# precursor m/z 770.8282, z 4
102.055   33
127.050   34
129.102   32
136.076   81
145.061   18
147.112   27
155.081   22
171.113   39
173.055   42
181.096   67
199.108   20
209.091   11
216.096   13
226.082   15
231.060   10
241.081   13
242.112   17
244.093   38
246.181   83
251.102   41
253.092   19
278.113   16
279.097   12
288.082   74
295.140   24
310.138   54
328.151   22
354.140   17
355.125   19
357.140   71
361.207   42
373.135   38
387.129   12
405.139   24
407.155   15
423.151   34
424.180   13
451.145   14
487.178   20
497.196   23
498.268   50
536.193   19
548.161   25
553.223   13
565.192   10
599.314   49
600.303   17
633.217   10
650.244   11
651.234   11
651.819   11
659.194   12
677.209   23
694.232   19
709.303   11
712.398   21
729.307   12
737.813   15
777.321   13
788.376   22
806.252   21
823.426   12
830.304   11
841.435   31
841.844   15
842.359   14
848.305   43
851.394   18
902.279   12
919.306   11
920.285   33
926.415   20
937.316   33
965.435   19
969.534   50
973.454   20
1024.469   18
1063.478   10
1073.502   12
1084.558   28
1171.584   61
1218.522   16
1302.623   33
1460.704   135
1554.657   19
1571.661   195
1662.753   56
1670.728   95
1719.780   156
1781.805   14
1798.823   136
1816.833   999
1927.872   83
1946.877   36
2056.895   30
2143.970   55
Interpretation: GDDYNEENPTEPGSDGTMSDKEITHDVK
Certainty: 99%
Chemical formula: C125H190N34O55S | Calculated mass: 3079.2836 Da | Matched intensity: 79% | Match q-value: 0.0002
Fragment ions:
  1816.833 y(17)
  1719.780 y(16)
  1798.823 y(17)-H2O
  1460.704 y(13)
  1927.872 y(18)-H2O
  246.181 y(2)
  136.076 imm Y
  288.082 b(3)
  357.140 int(PGSD)
  181.096 int(PT-H2O)
  1171.584 y(10)
  1662.753 y(15)
  2143.970 y(20)
  310.138 int(PTE-H2O)
  498.268 y(4)
  969.534 y(8)
  599.314 y(5)
  173.055 b(2)
  361.207 y(3)
  251.102 int(DY-CO)
  171.113 int(PT-CO)
  373.135 int(NEE)
  244.093 int(NE)
  423.151 a(4)
  937.316 b(8)
  102.055 imm E
  920.285 b(8)-NH3
  1302.623 y(11)
  129.102 y(1)-H2O
  841.435 y(7)
  1084.558 y(9)
  147.112 y(1)
  548.161 b(5)-NH3
  677.209 b(6)-NH3
  328.151 int(PTE)
  788.376 y(14)(2+)
  155.081 int(PG)
  712.398 y(6)
  806.252 b(7)-NH3
  199.108 int(PT)
  487.178 int(NEEN)
  253.092 int(HD)
  694.232 b(6)
  355.125 int(NEE-H2O)
  145.061 a(2)
  851.394 y(16)-H2O(2+)
  242.112 int(PGS)
  354.140 int(THD)
  278.113 int(YN)
  226.082 int(NE-H2O)
  407.155 int(YNE)
  451.145 b(4)
  216.096 int(NE-CO)
  823.426 y(7)-H2O
  279.097 int(DY)
  651.819 y(11)(2+)
  919.306 b(8)-H2O
  565.192 b(5)
  1063.478 y(20)-H2O(2+)
  231.060 int(DD)

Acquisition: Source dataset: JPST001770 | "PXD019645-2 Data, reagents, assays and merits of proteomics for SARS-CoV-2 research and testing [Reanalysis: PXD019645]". The proteins had been digested by trypsin. MS/MS acquired on Orbitrap Fusion Lumos.